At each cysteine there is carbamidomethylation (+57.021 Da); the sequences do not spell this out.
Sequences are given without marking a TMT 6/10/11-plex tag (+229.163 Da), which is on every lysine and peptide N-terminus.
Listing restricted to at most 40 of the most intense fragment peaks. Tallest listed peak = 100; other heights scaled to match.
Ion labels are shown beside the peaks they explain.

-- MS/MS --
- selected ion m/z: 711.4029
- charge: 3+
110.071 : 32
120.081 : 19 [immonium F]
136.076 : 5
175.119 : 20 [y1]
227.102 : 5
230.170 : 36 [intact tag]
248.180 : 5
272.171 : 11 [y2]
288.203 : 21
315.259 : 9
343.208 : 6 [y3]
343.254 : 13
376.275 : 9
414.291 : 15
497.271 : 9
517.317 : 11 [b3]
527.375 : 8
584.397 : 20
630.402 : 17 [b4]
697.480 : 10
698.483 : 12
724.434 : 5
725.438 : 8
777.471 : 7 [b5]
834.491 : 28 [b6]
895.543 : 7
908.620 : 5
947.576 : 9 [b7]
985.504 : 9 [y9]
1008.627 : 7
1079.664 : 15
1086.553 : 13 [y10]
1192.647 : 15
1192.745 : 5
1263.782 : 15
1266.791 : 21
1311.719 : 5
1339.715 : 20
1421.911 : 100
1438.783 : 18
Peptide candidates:
1. TSVLFGLVTGTENQLAPR	0.99
Modified residues: only the fixed ones
Bonds covered: 10 of 17
Protein: Conserved oligomeric Golgi complex subunit 1 (COG1, Q8WTW3)
Organism: Homo sapiens
Precursor neutral mass: 2131.187 Da
Order taken from the database: T1-V3, G10-L15

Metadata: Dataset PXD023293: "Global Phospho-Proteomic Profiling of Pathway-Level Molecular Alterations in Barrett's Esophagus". Species sampled: Homo sapiens. Experimental condition: material: esophageal biopsy; multiplexed: Barrett's esophagus, paired adjacent normal and non-Barrett's control biopsies. Protease for the digest: trypsin. The instrument used was Q Exactive HF-X. These are deconvoluted peaks, so an ion of higher charge, the precursor included, can appear at its 1+ m/z.